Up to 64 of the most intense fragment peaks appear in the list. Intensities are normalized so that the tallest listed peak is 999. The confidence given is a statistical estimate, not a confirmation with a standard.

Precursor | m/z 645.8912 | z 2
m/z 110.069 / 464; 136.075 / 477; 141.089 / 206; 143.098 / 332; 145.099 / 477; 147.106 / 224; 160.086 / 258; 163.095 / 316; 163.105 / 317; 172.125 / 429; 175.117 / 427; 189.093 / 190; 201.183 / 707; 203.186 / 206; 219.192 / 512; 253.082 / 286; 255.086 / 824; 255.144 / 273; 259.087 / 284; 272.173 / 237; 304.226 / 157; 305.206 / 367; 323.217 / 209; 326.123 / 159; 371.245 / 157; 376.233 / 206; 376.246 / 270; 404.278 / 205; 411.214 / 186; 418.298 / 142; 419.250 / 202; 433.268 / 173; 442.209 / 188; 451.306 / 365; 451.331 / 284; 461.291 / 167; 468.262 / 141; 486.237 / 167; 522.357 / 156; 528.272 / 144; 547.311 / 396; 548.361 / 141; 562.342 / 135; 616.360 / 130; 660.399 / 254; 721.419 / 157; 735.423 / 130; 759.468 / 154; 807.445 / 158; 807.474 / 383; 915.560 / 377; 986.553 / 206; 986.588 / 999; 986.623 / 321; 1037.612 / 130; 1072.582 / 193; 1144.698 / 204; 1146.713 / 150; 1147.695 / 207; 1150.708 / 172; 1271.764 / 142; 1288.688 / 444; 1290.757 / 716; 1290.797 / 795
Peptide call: [iTRAQ8plex]-AGNLFIVPR, 0.90
Modifications: an iTRAQ 8-plex tag on the N-terminus | Formula: C53[13C]7H99N16[15N]O14 | Calculated monoisotopic mass: 1289.7763 Da | Cleavages seen: 8 of 8 | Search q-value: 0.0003 | Stretches of unproven order: none
Interpreted peaks: 175.117 (y1), 547.311 (b3), 807.474 (b5), 255.144 (y2-NH3), 376.246 (b1), 660.399 (b4), 272.173 (y2), 433.268 (b2), 371.245 (y3)

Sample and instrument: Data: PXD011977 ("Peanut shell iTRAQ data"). The sample was obtained from Arachis hypogaea. The sample: run type: fraction series; material: shell; extract: high-pH reversed-phase peptide fraction; itraq channels: mixed treatment conditions. Peptides were generated by digestion with trypsin. Analysis was carried out on TripleTOF 5600.